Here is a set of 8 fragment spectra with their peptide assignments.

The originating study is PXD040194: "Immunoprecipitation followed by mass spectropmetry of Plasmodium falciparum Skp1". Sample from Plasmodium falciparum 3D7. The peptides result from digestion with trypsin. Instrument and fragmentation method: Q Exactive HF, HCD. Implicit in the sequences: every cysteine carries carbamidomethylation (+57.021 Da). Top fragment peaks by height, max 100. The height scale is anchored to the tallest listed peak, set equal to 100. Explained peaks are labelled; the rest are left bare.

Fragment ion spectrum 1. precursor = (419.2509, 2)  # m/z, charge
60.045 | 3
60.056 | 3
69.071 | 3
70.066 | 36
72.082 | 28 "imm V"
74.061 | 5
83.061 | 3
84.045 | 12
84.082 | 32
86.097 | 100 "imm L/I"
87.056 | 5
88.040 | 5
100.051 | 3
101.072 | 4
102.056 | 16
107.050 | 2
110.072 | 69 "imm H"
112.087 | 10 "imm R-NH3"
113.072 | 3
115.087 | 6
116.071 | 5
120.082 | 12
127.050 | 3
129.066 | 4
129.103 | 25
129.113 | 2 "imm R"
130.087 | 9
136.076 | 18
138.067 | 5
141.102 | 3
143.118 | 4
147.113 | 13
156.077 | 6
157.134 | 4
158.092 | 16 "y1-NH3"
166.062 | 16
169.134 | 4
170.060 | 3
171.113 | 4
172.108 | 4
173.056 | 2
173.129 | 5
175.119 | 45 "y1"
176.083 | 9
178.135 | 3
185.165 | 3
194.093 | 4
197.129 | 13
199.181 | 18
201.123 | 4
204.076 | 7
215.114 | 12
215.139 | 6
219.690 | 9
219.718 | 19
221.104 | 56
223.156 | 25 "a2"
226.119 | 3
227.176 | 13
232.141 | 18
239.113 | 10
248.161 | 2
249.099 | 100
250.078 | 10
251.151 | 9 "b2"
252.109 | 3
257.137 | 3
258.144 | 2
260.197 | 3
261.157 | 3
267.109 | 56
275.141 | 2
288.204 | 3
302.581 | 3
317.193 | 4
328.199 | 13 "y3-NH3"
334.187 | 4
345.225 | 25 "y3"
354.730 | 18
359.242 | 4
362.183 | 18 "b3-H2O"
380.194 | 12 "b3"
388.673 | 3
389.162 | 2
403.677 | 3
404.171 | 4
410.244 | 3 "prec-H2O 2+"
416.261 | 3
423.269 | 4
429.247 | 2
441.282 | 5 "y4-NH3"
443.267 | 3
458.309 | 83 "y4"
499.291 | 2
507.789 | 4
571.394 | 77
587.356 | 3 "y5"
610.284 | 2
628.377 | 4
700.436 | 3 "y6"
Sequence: HIQ[+0.9840]LAVR
Chance of being right: 0.95
Precursor error: +0.5 ppm
Bonds covered: 5 of 6
From protein: Histone H2A (P40282)
Species: Plasmodium falciparum

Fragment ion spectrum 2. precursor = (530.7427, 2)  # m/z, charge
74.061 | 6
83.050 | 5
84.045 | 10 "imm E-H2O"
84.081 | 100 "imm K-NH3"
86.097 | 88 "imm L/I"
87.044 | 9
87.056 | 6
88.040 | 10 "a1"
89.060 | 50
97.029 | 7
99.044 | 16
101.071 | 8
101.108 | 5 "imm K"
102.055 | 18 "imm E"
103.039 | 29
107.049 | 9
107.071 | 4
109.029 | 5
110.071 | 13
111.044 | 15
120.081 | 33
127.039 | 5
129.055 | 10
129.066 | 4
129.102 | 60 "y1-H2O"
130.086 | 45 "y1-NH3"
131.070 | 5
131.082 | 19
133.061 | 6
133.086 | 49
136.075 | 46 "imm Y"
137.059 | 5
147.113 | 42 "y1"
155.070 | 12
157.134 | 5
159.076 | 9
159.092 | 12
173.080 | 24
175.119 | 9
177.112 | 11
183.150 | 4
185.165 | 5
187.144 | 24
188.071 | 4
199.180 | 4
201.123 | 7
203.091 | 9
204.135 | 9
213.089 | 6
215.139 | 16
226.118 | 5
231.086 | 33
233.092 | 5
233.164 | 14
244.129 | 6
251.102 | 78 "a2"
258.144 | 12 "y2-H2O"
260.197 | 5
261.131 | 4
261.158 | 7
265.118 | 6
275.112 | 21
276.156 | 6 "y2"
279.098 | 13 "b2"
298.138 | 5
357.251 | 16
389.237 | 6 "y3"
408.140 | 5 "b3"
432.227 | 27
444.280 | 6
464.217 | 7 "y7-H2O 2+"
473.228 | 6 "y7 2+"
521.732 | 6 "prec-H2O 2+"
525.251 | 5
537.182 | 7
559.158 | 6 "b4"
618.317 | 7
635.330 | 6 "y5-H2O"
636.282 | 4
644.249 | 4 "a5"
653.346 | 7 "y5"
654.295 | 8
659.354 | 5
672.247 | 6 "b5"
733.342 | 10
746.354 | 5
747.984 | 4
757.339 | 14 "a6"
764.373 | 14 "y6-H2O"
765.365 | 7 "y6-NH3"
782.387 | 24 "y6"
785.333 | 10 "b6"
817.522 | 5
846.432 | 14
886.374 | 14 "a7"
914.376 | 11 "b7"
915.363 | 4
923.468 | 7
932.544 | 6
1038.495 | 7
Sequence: DYEELLEK, carrying a sodium ion in place of a proton (+21.982 Da) at an undetermined site
Chance of being right: 0.90
From protein: Merozoite surface protein 1 (MSP1, Q8I0U8)
Species: Plasmodium falciparum

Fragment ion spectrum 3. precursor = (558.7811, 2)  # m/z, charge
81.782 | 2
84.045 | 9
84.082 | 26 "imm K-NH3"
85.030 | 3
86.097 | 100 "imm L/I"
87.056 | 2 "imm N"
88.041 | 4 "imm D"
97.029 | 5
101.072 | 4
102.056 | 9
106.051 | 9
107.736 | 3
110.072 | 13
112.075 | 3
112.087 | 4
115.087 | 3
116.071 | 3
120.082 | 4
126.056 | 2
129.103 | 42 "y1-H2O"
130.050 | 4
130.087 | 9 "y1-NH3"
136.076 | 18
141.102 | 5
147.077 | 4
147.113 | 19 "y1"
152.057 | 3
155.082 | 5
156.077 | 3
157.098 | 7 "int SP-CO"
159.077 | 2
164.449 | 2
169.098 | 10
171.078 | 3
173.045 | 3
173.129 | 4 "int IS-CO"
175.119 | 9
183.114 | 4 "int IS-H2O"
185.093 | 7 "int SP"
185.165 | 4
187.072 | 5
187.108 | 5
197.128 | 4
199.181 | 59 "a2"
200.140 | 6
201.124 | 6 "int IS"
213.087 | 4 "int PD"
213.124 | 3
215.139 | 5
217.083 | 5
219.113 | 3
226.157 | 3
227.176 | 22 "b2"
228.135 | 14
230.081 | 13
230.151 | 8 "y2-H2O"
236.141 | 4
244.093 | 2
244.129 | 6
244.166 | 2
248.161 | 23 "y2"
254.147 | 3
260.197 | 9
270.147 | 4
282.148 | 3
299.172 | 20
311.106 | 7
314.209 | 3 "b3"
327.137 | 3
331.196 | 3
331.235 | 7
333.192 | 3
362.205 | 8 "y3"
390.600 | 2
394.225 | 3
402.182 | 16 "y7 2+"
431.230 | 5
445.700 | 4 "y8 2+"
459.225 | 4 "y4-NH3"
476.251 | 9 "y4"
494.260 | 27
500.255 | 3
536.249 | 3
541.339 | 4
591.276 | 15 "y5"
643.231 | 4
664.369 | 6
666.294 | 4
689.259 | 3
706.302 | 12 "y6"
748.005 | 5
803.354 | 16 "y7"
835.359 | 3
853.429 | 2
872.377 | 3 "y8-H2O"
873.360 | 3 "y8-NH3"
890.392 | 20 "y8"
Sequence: IISPDN[+0.9840]NNTK
Chance of being right: 0.95
Precursor error: +1.6 ppm
Bonds covered: 8 of 9
From protein: Sporozoite threonine and asparagine-rich protein (PF3D7_0702300, Q8IC44)
Species: Plasmodium falciparum

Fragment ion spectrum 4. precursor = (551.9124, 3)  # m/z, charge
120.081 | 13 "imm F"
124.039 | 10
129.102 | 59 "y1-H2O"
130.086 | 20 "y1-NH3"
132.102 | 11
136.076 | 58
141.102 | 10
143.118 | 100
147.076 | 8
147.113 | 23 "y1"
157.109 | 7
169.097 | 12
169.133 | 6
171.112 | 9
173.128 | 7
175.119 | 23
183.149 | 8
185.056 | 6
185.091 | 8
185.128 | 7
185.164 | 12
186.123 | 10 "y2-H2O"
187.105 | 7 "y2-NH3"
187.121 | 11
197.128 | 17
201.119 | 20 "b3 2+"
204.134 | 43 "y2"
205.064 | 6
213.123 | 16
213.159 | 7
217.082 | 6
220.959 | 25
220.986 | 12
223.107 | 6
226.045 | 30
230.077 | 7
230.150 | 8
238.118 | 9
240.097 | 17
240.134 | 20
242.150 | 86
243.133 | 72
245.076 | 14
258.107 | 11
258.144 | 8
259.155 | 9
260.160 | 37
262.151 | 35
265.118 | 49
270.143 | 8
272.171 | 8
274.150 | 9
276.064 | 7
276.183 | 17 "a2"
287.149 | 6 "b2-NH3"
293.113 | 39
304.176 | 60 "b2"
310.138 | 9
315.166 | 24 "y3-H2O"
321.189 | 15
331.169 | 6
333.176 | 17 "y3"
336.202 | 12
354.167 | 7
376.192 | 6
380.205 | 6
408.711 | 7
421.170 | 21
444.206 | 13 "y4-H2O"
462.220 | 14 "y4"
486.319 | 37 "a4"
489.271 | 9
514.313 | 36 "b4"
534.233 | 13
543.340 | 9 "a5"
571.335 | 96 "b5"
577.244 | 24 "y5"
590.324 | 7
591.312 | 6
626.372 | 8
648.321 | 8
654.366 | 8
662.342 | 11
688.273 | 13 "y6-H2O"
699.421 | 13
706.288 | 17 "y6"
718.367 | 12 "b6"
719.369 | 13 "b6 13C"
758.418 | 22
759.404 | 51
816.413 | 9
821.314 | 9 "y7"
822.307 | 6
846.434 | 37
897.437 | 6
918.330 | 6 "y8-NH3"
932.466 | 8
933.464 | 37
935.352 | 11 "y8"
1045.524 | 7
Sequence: RFPLGM[+15.9949]NDEDEEGK with an M+1 precursor
Chance of being right: 0.98
Bonds covered: 12 of 13

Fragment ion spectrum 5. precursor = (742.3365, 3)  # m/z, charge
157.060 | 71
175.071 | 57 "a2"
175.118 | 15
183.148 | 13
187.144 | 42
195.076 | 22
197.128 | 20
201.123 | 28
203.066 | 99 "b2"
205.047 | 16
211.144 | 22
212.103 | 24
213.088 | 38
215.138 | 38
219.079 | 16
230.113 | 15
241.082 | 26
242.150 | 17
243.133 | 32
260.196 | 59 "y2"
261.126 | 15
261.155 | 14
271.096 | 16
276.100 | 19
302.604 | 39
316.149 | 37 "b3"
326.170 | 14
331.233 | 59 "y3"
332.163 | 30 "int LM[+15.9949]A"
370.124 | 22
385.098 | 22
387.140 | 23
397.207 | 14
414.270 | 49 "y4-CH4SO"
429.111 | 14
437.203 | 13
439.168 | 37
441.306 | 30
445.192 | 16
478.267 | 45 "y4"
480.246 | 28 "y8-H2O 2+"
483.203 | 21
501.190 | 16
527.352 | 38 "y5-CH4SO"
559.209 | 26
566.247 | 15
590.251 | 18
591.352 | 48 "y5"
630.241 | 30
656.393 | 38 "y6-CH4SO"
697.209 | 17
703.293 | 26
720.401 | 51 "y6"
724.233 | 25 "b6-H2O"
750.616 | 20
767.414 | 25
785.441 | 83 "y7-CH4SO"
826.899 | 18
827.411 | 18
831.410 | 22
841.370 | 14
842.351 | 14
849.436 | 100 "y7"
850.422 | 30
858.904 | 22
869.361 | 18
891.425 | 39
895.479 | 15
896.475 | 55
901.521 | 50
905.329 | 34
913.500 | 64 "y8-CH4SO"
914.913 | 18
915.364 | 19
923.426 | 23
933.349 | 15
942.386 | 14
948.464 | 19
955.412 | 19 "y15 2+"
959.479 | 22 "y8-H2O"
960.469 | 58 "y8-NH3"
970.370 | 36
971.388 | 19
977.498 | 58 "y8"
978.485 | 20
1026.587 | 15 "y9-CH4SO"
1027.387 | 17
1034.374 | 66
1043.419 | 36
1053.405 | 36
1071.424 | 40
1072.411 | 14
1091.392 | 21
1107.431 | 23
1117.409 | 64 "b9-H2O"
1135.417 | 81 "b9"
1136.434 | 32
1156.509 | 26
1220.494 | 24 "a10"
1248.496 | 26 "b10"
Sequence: SDLEMQYETLQEELM[+15.9949]ALK with a potassium ion in place of a proton (+37.956 Da); the site is not settled
Chance of being right: 0.90
From protein: Keratin, type I cytoskeletal 9 (KRT9, P35527)
Species: Homo sapiens

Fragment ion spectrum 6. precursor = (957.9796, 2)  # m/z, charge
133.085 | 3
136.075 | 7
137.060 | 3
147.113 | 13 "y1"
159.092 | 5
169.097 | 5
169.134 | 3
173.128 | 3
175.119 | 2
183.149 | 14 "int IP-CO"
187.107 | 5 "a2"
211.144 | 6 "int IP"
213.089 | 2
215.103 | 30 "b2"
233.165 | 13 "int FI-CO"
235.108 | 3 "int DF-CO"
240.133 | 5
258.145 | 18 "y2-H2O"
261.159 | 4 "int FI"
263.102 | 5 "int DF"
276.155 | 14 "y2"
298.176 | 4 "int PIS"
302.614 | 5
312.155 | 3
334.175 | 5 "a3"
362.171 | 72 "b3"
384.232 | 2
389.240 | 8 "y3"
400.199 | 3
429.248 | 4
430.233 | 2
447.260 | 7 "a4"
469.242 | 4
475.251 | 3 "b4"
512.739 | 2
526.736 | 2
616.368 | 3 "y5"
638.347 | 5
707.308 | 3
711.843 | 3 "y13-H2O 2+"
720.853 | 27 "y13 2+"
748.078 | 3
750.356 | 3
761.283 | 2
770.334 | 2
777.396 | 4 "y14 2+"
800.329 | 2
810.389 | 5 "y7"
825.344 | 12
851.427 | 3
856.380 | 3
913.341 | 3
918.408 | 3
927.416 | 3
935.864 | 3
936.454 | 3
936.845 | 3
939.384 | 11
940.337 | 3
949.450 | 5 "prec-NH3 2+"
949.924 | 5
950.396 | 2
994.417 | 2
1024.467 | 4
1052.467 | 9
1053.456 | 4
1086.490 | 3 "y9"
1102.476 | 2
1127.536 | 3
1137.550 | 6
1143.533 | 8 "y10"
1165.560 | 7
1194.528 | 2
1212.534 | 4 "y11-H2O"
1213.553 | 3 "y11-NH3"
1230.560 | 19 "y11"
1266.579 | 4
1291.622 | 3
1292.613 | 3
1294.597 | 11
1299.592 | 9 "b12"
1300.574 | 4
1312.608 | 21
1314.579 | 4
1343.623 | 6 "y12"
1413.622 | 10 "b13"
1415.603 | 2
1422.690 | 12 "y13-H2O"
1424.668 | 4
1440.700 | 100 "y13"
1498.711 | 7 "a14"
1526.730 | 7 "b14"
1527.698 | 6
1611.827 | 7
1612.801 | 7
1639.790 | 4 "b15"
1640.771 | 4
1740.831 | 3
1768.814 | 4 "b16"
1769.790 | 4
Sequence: VDFIPISGFEGDNLIEK and a sodium ion in place of a proton (+21.982 Da), position not fixed by the fragments
Chance of being right: 0.90
From protein: Elongation factor 1-alpha (PF3D7_1357000, Q8I0P6)
Species: Plasmodium falciparum

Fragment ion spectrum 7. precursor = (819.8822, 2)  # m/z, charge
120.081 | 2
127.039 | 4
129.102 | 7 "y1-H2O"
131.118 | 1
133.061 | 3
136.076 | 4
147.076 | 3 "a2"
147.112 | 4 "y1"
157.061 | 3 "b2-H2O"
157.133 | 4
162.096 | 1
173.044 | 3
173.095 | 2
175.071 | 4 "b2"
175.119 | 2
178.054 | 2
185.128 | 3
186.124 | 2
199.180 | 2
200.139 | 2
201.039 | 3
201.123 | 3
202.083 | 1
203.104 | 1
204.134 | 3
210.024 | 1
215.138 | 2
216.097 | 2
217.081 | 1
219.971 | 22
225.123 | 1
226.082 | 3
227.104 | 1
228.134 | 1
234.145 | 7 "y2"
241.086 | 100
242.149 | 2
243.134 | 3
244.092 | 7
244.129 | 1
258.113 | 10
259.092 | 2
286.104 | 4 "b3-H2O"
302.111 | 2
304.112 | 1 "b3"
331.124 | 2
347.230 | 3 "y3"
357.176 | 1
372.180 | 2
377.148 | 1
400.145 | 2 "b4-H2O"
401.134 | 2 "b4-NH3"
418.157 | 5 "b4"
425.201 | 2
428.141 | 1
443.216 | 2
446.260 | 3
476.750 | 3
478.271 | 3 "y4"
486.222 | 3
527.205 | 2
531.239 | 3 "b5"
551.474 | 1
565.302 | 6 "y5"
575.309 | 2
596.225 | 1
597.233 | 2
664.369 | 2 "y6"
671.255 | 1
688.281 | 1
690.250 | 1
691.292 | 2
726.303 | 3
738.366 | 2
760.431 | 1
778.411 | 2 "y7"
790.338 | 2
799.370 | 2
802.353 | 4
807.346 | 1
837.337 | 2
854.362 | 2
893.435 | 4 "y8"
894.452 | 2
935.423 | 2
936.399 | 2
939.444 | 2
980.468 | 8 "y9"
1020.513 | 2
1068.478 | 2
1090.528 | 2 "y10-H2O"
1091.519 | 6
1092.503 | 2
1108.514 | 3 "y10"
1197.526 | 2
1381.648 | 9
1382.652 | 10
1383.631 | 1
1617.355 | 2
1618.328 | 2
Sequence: SSENIQSN[+0.9840]NVSMISK
Chance of being right: 0.90
Other possibilities: SSENIQSNN[+0.9840]VSMISK - 0.05
Precursor error: -4.2 ppm
Bonds covered: 13 of 14
From protein: Nucleoside transporter 4 (PF3D7_0103200, Q8I2A8)
Species: Plasmodium falciparum

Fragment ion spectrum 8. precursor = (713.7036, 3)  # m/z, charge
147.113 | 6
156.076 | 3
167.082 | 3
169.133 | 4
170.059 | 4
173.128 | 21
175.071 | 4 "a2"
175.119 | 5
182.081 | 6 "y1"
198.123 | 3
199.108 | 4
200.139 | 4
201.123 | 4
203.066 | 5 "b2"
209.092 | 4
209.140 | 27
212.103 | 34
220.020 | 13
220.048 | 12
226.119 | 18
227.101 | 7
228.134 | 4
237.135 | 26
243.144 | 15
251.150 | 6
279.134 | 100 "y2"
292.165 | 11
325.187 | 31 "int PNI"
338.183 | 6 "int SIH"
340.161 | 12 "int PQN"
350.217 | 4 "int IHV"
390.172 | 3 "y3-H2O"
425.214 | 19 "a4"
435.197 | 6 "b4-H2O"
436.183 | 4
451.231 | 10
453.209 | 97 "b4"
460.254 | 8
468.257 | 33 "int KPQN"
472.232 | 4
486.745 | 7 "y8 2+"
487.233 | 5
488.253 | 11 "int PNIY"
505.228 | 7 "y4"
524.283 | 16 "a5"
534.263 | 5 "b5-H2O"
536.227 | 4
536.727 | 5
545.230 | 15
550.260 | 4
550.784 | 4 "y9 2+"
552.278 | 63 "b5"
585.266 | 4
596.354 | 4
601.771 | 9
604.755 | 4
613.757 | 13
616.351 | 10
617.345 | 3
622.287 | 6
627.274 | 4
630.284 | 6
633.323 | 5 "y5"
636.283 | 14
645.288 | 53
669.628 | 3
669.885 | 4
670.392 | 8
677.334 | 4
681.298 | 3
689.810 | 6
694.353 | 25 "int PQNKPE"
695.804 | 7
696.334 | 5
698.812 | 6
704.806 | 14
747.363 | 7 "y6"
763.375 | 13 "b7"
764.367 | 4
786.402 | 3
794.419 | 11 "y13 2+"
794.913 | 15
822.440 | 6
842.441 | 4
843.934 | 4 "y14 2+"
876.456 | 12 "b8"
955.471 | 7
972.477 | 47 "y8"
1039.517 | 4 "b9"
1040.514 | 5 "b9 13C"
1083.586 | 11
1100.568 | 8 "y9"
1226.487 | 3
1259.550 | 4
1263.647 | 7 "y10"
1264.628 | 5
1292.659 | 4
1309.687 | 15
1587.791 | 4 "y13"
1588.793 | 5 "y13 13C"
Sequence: DSIHVPNIYKPQNKPEPY
Chance of being right: 0.99
Precursor error: +4.4 ppm
Bonds covered: 12 of 17
From protein: Merozoite surface protein 1 (MSP1, Q8I0U8)
Species: Plasmodium falciparum